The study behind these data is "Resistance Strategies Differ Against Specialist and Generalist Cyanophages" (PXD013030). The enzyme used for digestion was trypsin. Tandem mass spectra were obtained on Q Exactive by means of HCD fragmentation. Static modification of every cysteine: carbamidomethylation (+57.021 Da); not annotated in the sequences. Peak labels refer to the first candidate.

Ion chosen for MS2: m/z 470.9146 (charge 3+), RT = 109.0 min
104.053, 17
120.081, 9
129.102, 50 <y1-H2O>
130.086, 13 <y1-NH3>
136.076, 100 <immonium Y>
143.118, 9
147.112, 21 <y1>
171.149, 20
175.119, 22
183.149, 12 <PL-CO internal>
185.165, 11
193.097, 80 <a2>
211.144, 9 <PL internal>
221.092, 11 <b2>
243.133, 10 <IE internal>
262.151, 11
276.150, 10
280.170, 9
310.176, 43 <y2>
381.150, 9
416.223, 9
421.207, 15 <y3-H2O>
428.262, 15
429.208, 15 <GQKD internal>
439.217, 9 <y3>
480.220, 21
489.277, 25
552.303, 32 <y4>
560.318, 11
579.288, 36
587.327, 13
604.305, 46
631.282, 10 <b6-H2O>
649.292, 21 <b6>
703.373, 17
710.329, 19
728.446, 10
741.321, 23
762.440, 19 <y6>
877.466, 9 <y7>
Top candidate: GYGQKDPLIEYK
How sure: favoured
Competing matches: GYGQKDPLLEYK [outside chance]